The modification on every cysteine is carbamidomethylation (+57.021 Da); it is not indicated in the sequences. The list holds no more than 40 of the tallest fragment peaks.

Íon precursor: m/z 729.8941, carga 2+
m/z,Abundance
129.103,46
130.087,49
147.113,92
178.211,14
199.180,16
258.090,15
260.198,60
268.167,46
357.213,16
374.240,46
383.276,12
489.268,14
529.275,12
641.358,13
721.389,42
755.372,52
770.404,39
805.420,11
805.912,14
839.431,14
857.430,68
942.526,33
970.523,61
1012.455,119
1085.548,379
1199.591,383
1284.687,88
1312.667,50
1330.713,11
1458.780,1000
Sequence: LLREEESLDNIK (confidence 99%)
PTMs: none; Chemical formula: C62H107N17O23; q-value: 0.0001; Measured neutral mass: 1457.774 Da
Peak annotations: 129.103 [y1-H2O], 130.087 [y1-NH3], 147.113 [y1], 199.180 [a2], 260.198 [y2], 357.213 [y3-NH3], 374.240 [y3], 383.276 [b3], 489.268 [y4], 641.358 [b5], 721.389 [prec-NH3²⁺], 770.404 [b6], 839.431 [b7-H2O], 857.430 [b7], 942.526 [a8], 970.523 [b8], 1085.548 [b9], 1199.591 [b10], 1284.687 [a11], 1312.667 [b11], 1458.780 [prec]

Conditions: The study's record names Spodoptera frugiperda and Trichoplusia ni. Recorded for this sample: strain: High Five; material: cells; extract: tryptic peptides, high pH reversed-phase prefractionated; method: MaxQuant Andromeda peak list, HCD FTMS. The proteins were cleaved with trypsin. The peak lists were processed by MaxQuant, which moves fragments of known charge to their 1+ m/z.